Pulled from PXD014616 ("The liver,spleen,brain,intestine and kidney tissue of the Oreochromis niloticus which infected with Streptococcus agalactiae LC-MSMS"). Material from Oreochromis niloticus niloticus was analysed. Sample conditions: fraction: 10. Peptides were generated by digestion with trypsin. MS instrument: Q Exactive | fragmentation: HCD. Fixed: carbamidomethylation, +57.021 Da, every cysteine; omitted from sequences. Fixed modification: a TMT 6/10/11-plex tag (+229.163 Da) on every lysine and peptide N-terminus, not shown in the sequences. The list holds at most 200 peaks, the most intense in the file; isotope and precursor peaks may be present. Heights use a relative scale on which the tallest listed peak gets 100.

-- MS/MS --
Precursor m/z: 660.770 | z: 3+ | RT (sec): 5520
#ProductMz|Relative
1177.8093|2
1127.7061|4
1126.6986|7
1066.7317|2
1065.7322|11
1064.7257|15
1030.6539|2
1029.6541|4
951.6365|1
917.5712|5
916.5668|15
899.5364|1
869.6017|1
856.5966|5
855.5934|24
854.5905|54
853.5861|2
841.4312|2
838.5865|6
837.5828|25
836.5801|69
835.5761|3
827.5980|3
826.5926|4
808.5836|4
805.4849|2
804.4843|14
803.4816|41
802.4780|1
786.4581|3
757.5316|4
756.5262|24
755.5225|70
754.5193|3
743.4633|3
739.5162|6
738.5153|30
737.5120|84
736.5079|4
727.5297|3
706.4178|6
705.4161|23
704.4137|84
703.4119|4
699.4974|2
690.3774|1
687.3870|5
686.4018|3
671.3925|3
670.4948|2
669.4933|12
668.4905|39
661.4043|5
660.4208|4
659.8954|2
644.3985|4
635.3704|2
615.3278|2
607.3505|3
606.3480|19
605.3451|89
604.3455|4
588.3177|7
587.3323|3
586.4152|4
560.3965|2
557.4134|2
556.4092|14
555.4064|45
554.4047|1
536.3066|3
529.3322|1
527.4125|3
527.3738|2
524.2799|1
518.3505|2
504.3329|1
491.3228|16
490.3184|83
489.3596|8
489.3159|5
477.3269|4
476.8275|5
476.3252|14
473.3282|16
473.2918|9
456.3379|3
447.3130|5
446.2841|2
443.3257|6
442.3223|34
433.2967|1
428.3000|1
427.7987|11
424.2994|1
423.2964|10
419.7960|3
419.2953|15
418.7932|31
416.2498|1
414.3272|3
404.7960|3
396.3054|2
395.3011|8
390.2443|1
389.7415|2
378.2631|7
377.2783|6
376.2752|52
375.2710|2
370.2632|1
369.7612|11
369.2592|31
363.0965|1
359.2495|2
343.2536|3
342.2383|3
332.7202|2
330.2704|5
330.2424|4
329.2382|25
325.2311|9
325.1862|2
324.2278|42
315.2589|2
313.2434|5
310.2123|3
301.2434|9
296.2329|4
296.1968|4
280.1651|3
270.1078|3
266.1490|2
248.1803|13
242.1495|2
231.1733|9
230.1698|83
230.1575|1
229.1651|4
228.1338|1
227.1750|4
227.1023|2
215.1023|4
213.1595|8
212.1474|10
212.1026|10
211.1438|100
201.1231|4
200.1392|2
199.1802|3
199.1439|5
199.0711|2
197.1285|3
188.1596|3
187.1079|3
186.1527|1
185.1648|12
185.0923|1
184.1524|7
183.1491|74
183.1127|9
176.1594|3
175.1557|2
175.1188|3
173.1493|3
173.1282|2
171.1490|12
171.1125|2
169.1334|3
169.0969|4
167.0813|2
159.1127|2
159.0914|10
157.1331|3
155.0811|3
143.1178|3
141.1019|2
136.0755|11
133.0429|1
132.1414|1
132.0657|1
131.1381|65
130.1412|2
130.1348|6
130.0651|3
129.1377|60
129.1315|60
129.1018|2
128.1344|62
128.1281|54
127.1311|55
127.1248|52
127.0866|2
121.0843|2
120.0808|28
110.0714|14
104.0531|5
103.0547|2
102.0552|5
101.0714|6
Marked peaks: 376.2752 (y1); 490.3184 (y2); 605.3451 (y3); 704.4137 (y4); 803.4816 (y5); 916.5668 (y6); 1029.6541 (y7); 1126.6986 (y8); 329.2382 (b1); 442.3223 (b2); 555.4064 (b3); 668.4905 (b4); 755.5225 (b5); 854.5905 (b6); 951.6365 (b7); 1064.7257 (b8); 1177.8093 (b9); 359.2495 (y1-NH3); 473.2918 (y2-NH3); 587.3323 (y3-H2O); 588.3177 (y3-NH3); 686.4018 (y4-H2O); 687.3870 (y4-NH3); 786.4581 (y5-NH3); 899.5364 (y6-NH3); 737.5120 (b5-H2O); 836.5801 (b6-H2O); 301.2434 (a1); 414.3272 (a2); 527.4125 (a3); 727.5297 (a5); 826.5926 (a6); 159.1127 (int(SV-CO)); 169.0969 (int(SV-H2O)); 169.1334 (int(VP-CO)); 171.1490 (int(VV-CO)); 173.1282 (int(LS-CO)); 183.1127 (int(LS-H2O)); 183.1491 (int(PL-CO)); 185.1648 (int(LV-CO)); 187.1079 (int(SV)); 197.1285 (int(VP)); 199.1439 (int(VV)); 199.1802 (int(IL-CO)); 201.1231 (int(LS)); 211.1438 (int(PL)); 213.1595 (int(LV)); 215.1023 (int(VD)); 227.1750 (int(IL)); 310.2123 (int(VPL)); 324.2278 (int(PLL)); 423.2964 (int(VPLL)); 230.1698 (intact tag); 127.1248 (reporter ion); 127.1311 (reporter ion); 128.1281 (reporter ion); 128.1344 (reporter ion); 129.1315 (reporter ion); 129.1377 (reporter ion); 130.1348 (reporter ion); 130.1412 (reporter ion); 131.1381 (reporter ion); 132.1414 (reporter ion isotope); 184.1524 (int(PL-CO) isotope); 212.1474 (int(PL) isotope); 231.1733 (intact tag isotope); 325.2311 (int(PLL) isotope); 330.2424 (b1 isotope); 377.2783 (y1 isotope); 424.2994 (int(VPLL) isotope); 443.3257 (b2 isotope); 491.3228 (y2 isotope); 556.4092 (b3 isotope); 557.4134 (b3 2nd isotope); 606.3480 (y3 isotope); 607.3505 (y3 2nd isotope); 669.4933 (b4 isotope); 670.4948 (b4 2nd isotope); 705.4161 (y4 isotope); 706.4178 (y4 2nd isotope); 738.5153 (b5-H2O isotope); 739.5162 (b5-H2O 2nd isotope); 756.5262 (b5 isotope); 757.5316 (b5 2nd isotope); 804.4843 (y5 isotope); 805.4849 (y5 2nd isotope); 827.5980 (a6 isotope); 837.5828 (b6-H2O isotope); 838.5865 (b6-H2O 2nd isotope); 855.5934 (b6 isotope); 856.5966 (b6 2nd isotope); 917.5712 (y6 isotope); 1030.6539 (y7 isotope); 1065.7322 (b8 isotope); 1066.7317 (b8 2nd isotope); 1127.7061 (y8 isotope)
Sequences that fit:
- VILLSVPLLVVDNK - 99%
PTMs: only the fixed ones
Calculated monoisotopic mass: 1979.2800 Da
Matched intensity: 81%
Cleavages seen: 13 of 13
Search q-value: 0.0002
Taxon: Oreochromis niloticus
Observed mass: 1979.288 Da
Order not shown by the fragments: none